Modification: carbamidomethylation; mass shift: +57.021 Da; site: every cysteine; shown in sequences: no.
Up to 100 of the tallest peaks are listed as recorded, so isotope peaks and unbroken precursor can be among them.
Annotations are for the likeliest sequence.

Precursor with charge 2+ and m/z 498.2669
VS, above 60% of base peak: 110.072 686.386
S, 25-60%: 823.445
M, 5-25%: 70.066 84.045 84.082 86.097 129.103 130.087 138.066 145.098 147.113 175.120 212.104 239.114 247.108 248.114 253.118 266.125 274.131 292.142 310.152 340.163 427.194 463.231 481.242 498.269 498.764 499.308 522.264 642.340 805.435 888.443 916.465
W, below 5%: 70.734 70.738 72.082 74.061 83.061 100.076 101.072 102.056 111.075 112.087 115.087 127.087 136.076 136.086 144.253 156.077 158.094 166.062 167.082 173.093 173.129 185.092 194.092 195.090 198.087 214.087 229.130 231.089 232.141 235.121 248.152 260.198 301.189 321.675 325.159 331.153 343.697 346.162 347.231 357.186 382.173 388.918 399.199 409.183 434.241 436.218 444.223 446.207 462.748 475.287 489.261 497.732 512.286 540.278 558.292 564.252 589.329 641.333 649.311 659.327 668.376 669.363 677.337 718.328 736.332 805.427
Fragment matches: immonium P (70.066) | immonium T (74.061) | immonium Q-NH3 (84.045) | immonium K-NH3 (84.082) | immonium L/I (86.097) | immonium Q (101.072) | immonium H (110.072) | immonium H isotope (111.075) | y1-H2O (129.103) | y1-NH3 (130.087) | a2 (145.098) | y1 (147.113) | b2 (173.093) | int. PN (212.104) | int. HP (235.121) | int. TH (239.114) | y2 (260.198) | b3-H2O (292.142) | b3 (310.152) | b6++ (325.159) | int. PNQ (340.163) | y6++ (343.697) | y3 (347.231) | int. PNQS (427.194) | y8++ (462.748) | y4 (475.287) | parent-H2O++ (489.261) | parent++ (498.269) | int. PNQSL (540.278) | y5 (589.329) | b6 (649.311) | y6-H2O (668.376) | y6-NH3 (669.363) | y6 (686.386) | b7-H2O (718.328) | b7 (736.332) | y7-H2O (805.435) | y7 (823.445)
Best candidate: ATHPNQSLK [0.85]; TAHPNQSLK [0.05]
More than one sequence is compatible with the scan.
Modified residues: none; Chemical formula: C42H70N14O14; Monoisotopic mass: 994.5196 Da; Share of listed intensity explained: 69%; Cleavages seen: 8 of 8; Order not fixed by the main ion series: none

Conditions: The sample material stems from Enterobacter cloacae. Sample conditions: strain: ATCC 23355; material: cell lysate; extract: streptavidin enrichment of click-labelled proteins. Digestion was done with trypsin. Instrument = Q Exactive Plus. Fragment m/z values are singly charged equivalents where a charge could be assigned, and as recorded otherwise.